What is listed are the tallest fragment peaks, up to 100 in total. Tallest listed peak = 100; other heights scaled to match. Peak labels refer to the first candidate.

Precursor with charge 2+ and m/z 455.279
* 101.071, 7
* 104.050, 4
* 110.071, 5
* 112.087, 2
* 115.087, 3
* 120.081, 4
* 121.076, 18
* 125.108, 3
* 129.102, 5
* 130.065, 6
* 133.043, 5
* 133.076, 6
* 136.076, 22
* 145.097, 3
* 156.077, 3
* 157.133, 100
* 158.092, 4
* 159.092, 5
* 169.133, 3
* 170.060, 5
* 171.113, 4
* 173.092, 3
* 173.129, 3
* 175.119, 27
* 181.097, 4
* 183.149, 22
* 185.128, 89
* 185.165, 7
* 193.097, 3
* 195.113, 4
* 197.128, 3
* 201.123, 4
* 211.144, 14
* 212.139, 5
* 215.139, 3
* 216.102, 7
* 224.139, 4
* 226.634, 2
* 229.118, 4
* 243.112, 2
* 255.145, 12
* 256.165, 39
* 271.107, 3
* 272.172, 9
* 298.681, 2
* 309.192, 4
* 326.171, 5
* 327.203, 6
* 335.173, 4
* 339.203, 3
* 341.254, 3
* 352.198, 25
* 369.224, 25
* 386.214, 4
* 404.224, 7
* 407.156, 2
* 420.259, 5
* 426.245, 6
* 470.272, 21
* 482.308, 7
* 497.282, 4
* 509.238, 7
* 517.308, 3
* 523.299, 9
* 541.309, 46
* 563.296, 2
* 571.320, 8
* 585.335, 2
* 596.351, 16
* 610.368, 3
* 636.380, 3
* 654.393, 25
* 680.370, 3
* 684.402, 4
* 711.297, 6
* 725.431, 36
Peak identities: 175.12 y1, 272.17 y2, 369.22 y3, 470.27 y4, 541.31 y5, 654.39 y6, 725.43 y7, 185.13 b2, 256.17 b3, 158.09 y1-NH3, 255.15 y2-NH3, 352.20 y3-NH3, 226.63 y4-H2O++, 523.30 y5-H2O, 636.38 y6-H2O, 157.13 a2, 145.10 AT-CO internal, 173.09 AT internal, 195.11 PP internal, 112.09 imm R-NH3
Likeliest peptide: ALALATPPR [very strong]
Mods: none | Molecular formula: C41H72N12O11 | Intensity explained: 61% | Backbone bonds with an ion: 7 of 8 | From protein: Photosystem II extrinsic protein V (psbV, Q31LM9) | Protein positions: 88-96 | Residues whose order the peaks leave open: A1-L2

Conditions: The sample comes from Synechococcus elongatus PCC 7942 = FACHB-805. Recorded for this sample: strain: PCC 7942; material: isolated thylakoid membranes; genotype: wild type; medium: BG11; treatment: growth light (40 µmol photons m-2 s-1); time: 14 days. The digest was prepared with trypsin. Tandem mass spectra were obtained on Q Exactive.